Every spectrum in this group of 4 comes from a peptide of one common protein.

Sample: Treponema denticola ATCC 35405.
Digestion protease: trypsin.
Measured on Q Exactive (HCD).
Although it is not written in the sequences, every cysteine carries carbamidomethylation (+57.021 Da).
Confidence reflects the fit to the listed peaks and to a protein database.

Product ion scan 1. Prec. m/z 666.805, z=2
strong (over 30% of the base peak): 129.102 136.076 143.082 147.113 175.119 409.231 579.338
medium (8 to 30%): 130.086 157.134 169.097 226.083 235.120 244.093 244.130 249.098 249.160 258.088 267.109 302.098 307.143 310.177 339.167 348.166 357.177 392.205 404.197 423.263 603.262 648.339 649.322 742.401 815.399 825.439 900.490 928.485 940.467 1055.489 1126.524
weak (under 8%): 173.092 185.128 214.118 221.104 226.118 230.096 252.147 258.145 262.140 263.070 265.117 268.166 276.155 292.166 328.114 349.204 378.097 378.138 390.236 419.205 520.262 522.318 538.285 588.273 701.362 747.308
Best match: AAADDM(+15.99)YGIPHR (99%)
Explained peaks:
136.076  immonium Y
143.082  b2
175.119  y1
214.118  b3
268.166  int(GIP)
302.098  int(ADD)
378.097  int(DDM(+15.99))
392.205  y3-17
409.231  y3
522.318  y4
579.338  y5
742.401  y6
825.439  y7-64
940.467  y8-64
1055.489  y9-64
1126.524  y10-64

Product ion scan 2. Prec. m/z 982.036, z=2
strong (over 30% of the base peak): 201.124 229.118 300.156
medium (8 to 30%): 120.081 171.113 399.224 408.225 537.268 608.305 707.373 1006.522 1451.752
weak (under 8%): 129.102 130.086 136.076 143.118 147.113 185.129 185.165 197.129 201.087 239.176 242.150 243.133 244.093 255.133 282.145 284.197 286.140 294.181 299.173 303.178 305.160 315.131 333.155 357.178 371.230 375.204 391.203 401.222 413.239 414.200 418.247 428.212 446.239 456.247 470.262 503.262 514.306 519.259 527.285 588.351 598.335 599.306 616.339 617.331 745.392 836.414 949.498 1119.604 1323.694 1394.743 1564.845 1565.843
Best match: DIAVIGAGFIGIEVAENFK (99%)
Explained peaks:
120.081  immonium F
129.102  y1-18
130.086  y1-17
143.118  int(AV-28)
147.113  y1
171.113  int(AV)
185.129  int(IA)
201.087  int(AE)
201.124  a2
229.118  b2
242.150  int(IGA)
243.133  int(IE)
244.093  int(EN)
282.145  b3-18
284.197  int(IAV)
294.181  y2
299.173  int(IGAG)
300.156  b3
315.131  int(AEN)
333.155  int(GAGF)
371.230  a4
375.204  int(GFIG)
399.224  b4
408.225  y3
413.239  int(IGIE)
414.200  int(VAEN)
519.259  y4-18
537.268  y4
608.305  y5
707.373  y6
836.414  y7
949.498  y8
1006.522  y9
1119.604  y10
1323.694  y12
1394.743  y13
1451.752  y14
1564.845  y15
1565.843  y15+i

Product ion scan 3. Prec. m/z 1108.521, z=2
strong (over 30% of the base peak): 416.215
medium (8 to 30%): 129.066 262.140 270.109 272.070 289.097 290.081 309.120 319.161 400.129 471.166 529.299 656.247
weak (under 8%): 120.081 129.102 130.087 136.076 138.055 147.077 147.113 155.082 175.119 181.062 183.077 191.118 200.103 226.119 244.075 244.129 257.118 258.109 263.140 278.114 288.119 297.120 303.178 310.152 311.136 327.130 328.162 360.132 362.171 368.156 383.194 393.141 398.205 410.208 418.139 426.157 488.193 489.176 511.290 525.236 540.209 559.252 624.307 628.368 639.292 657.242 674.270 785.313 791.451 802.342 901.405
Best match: ECQAQGINYDFVYVIPGDK (99%)
Explained peaks:
120.081  immonium F
129.102  y1-18
130.087  y1-17
136.076  immonium Y
147.113  y1
155.082  int(PG)
200.103  int(QA)
244.129  y2-18
262.140  y2
263.140  int(VY)
270.109  int(PGD)
272.070  b2-18
278.114  int(NY)
289.097  int(CQ)
290.081  b2
319.161  y3
328.162  int(QAQ)
360.132  int(CQA)
362.171  int(DFV)
383.194  int(IPGD)
393.141  int(NYD)
398.205  y4-18
400.129  b3-18
410.208  int(FVY)
416.215  y4
418.139  b3
471.166  b4-18
488.193  int(CQAQ)
489.176  b4
511.290  y5-18
525.236  int(YDFV)
529.299  y5
540.209  int(NYDF)
628.368  y6
656.247  b6-18

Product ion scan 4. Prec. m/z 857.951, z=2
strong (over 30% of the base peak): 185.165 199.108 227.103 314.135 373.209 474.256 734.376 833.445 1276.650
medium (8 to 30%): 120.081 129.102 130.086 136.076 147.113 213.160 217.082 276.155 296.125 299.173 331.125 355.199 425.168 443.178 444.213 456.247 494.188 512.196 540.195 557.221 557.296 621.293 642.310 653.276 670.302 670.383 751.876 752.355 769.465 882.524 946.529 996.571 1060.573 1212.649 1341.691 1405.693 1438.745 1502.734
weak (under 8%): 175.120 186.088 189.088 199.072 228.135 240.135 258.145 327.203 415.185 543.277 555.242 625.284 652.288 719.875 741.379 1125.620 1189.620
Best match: IVPESENLVLM(+15.99)TPEK (99%)
Explained peaks:
129.102  y1-18
130.086  y1-17
147.113  y1
185.165  a2
189.088  int(ES-28)
199.072  int(ES-18)
199.108  int(TP)
213.160  b2
217.082  int(ES)
227.103  int(PE)
228.135  int(NL)
258.145  y2-18
276.155  y2
296.125  int(PES-18)
314.135  int(PES)
327.203  int(NLV)
331.125  int(SEN)
355.199  y3-18
373.209  y3
443.178  int(PESE)
444.213  int(SENL)
456.247  y4-18
474.256  y4
557.221  int(PESEN)
557.296  y5-64
621.293  y5
670.302  int(PESENL)
670.383  y6-64
719.875  y13-64^2
734.376  y6
751.876  y13^2
833.445  y7
946.529  y8
996.571  y9-64
1060.573  y9
1125.620  y10-64
1189.620  y10
1212.649  y11-64
1276.650  y11
1341.691  y12-64
1405.693  y12
1438.745  y13-64
1502.734  y13

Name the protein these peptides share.
Coenzyme A disulfide reductase, putative (TDE_0153, Q73RD6).

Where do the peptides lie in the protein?
IVPESENLVLMTPEK (53-67), DIAVIGAGFIGIEVAENFK (155-173), AAADDMYGIPHR (309-320), ECQAQGINYDFVYVIPGDK (346-364).

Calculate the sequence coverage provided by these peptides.
The coverage comes to 65 of 565 residues, or 12%.